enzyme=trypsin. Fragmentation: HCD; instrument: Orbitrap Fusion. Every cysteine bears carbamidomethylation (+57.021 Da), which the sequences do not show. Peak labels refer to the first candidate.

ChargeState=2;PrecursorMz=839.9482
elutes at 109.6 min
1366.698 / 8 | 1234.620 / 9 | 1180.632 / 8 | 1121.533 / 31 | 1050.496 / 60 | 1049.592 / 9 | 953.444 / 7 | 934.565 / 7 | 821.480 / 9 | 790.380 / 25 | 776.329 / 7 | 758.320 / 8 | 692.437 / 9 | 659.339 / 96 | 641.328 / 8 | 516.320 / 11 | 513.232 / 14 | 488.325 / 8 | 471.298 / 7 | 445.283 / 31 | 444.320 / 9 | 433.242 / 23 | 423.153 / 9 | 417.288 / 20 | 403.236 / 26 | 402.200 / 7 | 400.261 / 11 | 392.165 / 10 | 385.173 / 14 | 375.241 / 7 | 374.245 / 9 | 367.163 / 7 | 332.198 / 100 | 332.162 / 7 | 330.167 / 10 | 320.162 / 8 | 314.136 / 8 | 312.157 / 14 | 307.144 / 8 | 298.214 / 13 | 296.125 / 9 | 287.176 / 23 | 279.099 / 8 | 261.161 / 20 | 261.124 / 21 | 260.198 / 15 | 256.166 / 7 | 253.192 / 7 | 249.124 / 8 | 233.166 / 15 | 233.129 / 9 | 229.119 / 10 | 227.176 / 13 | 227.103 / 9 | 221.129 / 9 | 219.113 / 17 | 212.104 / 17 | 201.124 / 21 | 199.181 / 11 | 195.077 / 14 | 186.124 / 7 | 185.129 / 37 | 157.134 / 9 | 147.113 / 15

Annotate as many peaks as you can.
m/z 147.113: y1
m/z 157.134: a2
m/z 185.129: b2
m/z 199.181: int LI-CO
m/z 219.113: int AF
m/z 227.103: int PE
m/z 227.176: int LI
m/z 233.129: int PY-CO
m/z 233.166: int FL-CO
m/z 261.124: int PY
m/z 261.161: int FL
m/z 296.125: int PES-H2O
m/z 298.214: int LIA
m/z 314.136: int PES
m/z 332.162: int APY
m/z 332.198: b3
m/z 374.245: int FLI
m/z 385.173: int PESA
m/z 392.165: int PYM
m/z 417.288: a4
m/z 433.242: y4
m/z 445.283: b4
m/z 513.232: int PESAQ
m/z 641.328: y6-H2O
m/z 659.339: y6
m/z 790.380: y7
m/z 953.444: y8
m/z 1050.496: y9
m/z 1121.533: y10
m/z 1234.620: y11

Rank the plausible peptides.
IAFLIAPYMPESAQK 99%

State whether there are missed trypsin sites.
None present.

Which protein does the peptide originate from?
Methionine--tRNA ligase (metG, Q8RE57), residues 456 to 470.

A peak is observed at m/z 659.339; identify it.
The ion at m/z 659.339 is y6, corresponding to the last 6 residues (PESAQK), charge 1+.